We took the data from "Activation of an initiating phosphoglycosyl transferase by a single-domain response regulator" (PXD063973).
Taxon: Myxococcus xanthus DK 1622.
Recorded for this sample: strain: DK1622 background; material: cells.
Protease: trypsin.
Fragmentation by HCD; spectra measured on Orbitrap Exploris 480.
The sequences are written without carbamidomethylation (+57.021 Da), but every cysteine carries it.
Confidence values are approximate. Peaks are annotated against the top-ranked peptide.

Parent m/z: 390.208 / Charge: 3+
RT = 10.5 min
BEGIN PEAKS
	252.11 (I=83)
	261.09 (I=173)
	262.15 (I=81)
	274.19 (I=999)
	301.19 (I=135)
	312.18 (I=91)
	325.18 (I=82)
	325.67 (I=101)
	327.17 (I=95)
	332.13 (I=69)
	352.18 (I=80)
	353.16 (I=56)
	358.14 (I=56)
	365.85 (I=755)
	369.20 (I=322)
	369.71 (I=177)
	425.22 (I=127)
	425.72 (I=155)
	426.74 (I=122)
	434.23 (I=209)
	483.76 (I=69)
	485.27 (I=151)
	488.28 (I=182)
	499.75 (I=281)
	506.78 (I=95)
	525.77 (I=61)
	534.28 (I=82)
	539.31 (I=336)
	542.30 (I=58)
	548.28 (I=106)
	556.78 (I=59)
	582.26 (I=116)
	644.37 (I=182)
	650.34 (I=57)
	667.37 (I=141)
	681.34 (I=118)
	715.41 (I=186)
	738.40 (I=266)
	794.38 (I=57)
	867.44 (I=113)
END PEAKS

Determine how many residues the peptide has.
11 amino acid residues.

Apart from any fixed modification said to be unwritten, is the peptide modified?
No, nothing to report.

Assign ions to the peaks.
  274.19 y2
  488.28 y4
  644.37 y6
  715.41 y7
  426.74 y8^2+
  483.76 y9^2+
  534.28 y10^2+
  582.26 b6
  681.34 b7
  525.77 y10-NH3^2+
  353.16 int(TNH)

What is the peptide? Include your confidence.
TTNHAGVVDVR - 0.99
Probable second peptide in the scan: APMEAQGLHGR [z=3] - y3 369.20, y5 539.31, y6 667.37, y7 738.40, y8 867.44